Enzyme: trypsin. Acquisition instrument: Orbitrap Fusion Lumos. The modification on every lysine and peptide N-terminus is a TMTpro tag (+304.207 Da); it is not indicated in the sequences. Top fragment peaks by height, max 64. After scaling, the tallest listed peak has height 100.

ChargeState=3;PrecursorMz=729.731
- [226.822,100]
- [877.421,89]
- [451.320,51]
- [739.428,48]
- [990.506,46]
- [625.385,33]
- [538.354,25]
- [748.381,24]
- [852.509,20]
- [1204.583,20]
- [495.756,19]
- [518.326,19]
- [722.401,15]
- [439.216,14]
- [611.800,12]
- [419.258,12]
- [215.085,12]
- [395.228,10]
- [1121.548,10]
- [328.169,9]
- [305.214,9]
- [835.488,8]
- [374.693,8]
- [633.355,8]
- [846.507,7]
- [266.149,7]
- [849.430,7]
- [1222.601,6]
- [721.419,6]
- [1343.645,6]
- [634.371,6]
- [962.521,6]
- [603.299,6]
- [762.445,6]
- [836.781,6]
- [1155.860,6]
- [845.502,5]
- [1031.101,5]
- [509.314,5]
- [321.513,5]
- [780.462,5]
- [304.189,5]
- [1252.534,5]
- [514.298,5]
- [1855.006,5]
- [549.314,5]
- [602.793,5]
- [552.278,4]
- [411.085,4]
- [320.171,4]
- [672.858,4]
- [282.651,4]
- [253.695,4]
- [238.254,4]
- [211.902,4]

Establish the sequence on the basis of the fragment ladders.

Charge 3+ and m/z 729.731 put the neutral mass of the precursor at 2186.171 Da.

y series, read from the C-terminus, starting from water plus a proton (19.018):
y1 451.320: +432.302 = K(+304.21)
y2 538.354: +87.034 = S
y3 625.385: +87.031 = S
y4 739.428: +114.043 = N
y5 852.509: +113.081 = L/I
Last y ion to whole peptide (MH+): 1334.67 = a gap that this step does not resolve

We read the b series from the N-terminus, starting from a proton (1.007):
b1 419.258: +418.251 = N with the terminal +304.21
b2 518.326: +99.068 = V
b3 633.355: +115.029 = tentatively D
b4 748.381: +115.026 = D
b5 877.421: +129.040 = E
b6 990.506: +113.085 = L/I
b7 1121.548: +131.042 = M
b8 1222.601: +101.053 = T

The complement of y 852.509 lies 113.08 from b 1222.601: L/I

Putting the steps together: NV<115.029>DELMTLLNSSK. This is not a full sequence. Each L may be isoleucine.

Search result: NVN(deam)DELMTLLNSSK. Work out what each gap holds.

115.029: N(deam), 115.027 by calculation
Total: 2186.175 Da calculated, 2186.171 Da from the precursor.

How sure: 99%
Annotation:
- y1 +K, 451.320
- y2 +S, 538.354
- y3 +S, 625.385
- y4 +N, 739.428
- y5 +L, 852.509
- b1 +N, 419.258
- b2 +V, 518.326
- b3 +N(deam), 633.355
- b4 +D, 748.381
- b5 +E, 877.421
- b6 +L, 990.506
- b7 +M, 1121.548
- b8 +T, 1222.601
- y3-H2O(2+), 304.189
- y4-H2O, 721.419
- y4-NH3, 722.401
- y5-NH3, 835.488
- b8-H2O, 1204.583
- a5, 849.430
- cleaved tag, 305.214